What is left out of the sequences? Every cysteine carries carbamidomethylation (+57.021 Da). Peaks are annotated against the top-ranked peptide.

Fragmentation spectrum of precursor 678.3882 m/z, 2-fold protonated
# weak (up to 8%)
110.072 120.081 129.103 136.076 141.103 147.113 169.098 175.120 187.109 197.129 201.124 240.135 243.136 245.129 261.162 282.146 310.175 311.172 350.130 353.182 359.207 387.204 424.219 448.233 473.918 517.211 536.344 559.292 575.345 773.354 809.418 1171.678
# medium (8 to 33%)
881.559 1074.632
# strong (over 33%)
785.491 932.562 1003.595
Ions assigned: y1 +R = 175.12; y5 = 575.35; y7 +PL = 785.49; y8 +F = 932.56; y9 +A = 1003.60; y10 +A = 1074.63; y11 +P = 1171.68; b3 +(+42.01)-AAP = 282.15; b4 +A = 353.18; b5 +A = 424.22; y2-NH3 = 245.13; int(AP-CO) = 141.10; int(AP) = 169.10; int(LS) = 201.12; int(APA) = 240.14; int(APAA) = 311.17; int(PAAF) = 387.20; Imm-F = 120.08
Best candidate: (+42.01)-AAPAAFPLSLLSR, 99%
Precursor mass error: +0.7 ppm; Matched intensity: 83%; Bonds covered: 7 of 12; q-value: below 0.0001; Protein: Bcs1 protein, putative (BN1205_103360, V4YU24); Location: 2-14; Protein's organism: Toxoplasma gondii; Neutral mass: 1354.762 Da

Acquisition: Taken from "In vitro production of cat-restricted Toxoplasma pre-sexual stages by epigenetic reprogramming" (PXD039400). The study covers Homo sapiens and Toxoplasma gondii RH. The sample: strain: RH AP2XII-1 mAID / AP2XI-2 mAID; material: infected human foreskin fibroblast cells; genotype: AP2XII-1 and AP2XI-2 conditional double knockdown (auxin-inducible degron); treatment: indole-3-acetic acid (AP2 depletion); time: 48 h; medium: DMEM with 10% fetal bovine serum. The proteins underwent trypsin digestion. The mass spectrometer was Q Exactive HF.